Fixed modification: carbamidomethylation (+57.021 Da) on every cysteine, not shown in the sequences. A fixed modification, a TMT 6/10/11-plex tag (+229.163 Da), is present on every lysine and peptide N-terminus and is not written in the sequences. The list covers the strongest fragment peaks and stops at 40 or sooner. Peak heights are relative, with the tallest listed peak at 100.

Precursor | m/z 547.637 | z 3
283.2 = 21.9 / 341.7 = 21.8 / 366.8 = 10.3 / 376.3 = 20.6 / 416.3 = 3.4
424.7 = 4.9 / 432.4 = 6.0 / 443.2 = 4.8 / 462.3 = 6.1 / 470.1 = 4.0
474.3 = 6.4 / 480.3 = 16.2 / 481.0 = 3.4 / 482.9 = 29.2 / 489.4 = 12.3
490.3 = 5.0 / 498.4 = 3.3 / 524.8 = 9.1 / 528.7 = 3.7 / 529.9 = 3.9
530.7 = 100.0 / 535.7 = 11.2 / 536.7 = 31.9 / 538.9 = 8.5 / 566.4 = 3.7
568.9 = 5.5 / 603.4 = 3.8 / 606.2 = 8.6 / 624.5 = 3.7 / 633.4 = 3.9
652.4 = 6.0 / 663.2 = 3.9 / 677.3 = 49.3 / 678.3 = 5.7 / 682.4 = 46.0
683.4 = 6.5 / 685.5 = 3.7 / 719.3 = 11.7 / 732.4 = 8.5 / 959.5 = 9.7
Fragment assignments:
  498.4 y4
  682.4 y6 +PS
  341.7 y6++
  482.9 y9++ +PGQ
  677.3 b4
  416.3 b6++ +PG
  959.5 b7 +Q
  528.7 b8++ +P
  685.5 b11++ +SLL
  566.4 y11-H2O++
  480.3 b7++ or y4-H2O
  678.3 b4 iso1
  683.4 y6 iso1
Proposed peptides:
- FDGQPGQPSLLPR (fairly confident)
Modified residues: only the fixed ones
Elemental formula: C71[13C]4H118N19[15N]O21
Explained intensity: 38%
Bond coverage: 6 of 12
Precursor neutral mass: 1639.889 Da

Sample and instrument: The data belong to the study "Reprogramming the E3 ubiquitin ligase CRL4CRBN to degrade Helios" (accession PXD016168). Organism: Homo sapiens. Experimental condition: run type: fraction series; strain: Jurkat; material: cells; health: T-cell acute lymphoblastic leukemia cell line; time: 4 hours; tmt channels: vehicle (DMSO) x3, ALV1 1 µM, ALV2 1 µM; fraction: 5. The digesting enzyme was trypsin. Recorded with CID fragmentation (instrument: Orbitrap Fusion Lumos). Expect fragment mass errors of up to 0.5 m/z.